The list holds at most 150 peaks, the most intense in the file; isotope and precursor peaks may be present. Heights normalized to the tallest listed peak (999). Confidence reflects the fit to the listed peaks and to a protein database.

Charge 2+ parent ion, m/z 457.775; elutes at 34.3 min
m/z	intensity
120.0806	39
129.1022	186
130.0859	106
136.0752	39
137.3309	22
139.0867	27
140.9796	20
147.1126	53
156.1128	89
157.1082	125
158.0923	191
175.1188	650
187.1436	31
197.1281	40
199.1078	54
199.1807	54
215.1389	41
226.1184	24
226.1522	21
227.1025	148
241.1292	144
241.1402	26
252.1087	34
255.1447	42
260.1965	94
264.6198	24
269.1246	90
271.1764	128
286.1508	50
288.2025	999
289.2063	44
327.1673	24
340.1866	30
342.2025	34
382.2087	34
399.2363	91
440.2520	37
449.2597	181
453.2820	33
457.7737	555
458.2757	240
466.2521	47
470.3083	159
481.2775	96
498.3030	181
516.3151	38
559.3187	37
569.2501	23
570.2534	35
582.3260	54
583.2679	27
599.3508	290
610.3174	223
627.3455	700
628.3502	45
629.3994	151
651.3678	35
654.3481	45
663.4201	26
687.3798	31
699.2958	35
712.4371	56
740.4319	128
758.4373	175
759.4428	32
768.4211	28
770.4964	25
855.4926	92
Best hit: RELVELR - 0.99
Mods: none
Calculated monoisotopic mass: 913.5345 Da
Species: Mus musculus
Neutral mass: 913.535 Da
Matched peaks: 157.1082 y1-H2O, 158.0923 y1-NH3, 175.1188 y1, 241.1402 b4-NH3^2, 269.1246 b2-NH3, 271.1764 y2-NH3, 286.1508 b2, 288.2025 y2, 289.2063 y2 M+1, 342.2025 int ELV, 382.2087 b3-NH3, 399.2363 b3, 449.2597 precursor-NH3^2, 457.7737 precursor^2, 458.2757 precursor^2 M+1, 470.3083 a4, 481.2775 b4-NH3, 498.3030 b4, 516.3151 y4, 599.3508 a5, 610.3174 b5-NH3, 627.3455 b5, 628.3502 b5 M+1, 629.3994 y5, 712.4371 a6, 740.4319 b6, 758.4373 y6, 759.4428 y6 M+1

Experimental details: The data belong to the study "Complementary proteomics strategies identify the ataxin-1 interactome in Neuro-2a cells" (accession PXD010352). The sample was obtained from Mus musculus. The sample: strain: Neuro-2a; material: cell lysate pulldown; genotype: GFP-ataxin-1[85Q] expression; treatment: arsenite; dose: 300 uM; time: 1 h arsenite after 24 h transfection; extract: GFP-trap pulldown. The peptides result from digestion with trypsin. MS/MS acquired on Q Exactive.